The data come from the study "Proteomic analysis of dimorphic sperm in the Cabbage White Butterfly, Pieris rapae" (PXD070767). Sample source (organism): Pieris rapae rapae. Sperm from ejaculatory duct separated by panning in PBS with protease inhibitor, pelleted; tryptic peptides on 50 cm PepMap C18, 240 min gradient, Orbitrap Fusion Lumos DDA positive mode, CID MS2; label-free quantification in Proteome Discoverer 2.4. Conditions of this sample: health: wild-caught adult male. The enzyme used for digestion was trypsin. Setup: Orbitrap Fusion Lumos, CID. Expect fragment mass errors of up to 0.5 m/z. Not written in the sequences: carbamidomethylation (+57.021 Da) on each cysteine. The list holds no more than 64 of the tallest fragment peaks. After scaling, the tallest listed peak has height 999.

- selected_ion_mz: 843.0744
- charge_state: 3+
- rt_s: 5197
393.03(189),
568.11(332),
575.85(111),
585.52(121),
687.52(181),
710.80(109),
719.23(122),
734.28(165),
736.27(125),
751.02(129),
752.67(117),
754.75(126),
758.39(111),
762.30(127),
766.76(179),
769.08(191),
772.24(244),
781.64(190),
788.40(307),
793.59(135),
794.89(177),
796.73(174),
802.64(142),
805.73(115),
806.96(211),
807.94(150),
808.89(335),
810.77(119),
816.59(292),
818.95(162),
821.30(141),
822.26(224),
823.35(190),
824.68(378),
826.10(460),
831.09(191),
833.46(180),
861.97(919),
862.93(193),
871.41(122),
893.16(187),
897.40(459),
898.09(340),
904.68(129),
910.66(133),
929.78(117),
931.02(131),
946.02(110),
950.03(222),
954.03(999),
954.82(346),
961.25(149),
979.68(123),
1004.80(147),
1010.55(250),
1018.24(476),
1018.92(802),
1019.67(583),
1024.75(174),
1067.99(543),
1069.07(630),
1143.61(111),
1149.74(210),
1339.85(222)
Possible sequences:
* DNYVELAADYGLGAVCESKPVTR: 90%
Chemical formula: C109H171N29O38S; Calculated mass: 2526.2061 Da; Explained intensity: 33%; Bond coverage: 8 of 22; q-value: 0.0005; Neutral mass: 2526.201 Da; Order taken from the database: D1-N2, A8-D9, Y10-C16, E17-R23
Peaks accounted for: 393.03 b3, 687.52 y6 or y13 2+, 734.28 b6, 769.08 y14 2+, 788.40 b7-NH3, 816.59 y7, 861.97 y16 2+, 897.40 y17 2+, 954.03 y18 2+, 1018.92 y19 2+, 1067.99 y20 2+, 1149.74 y21 2+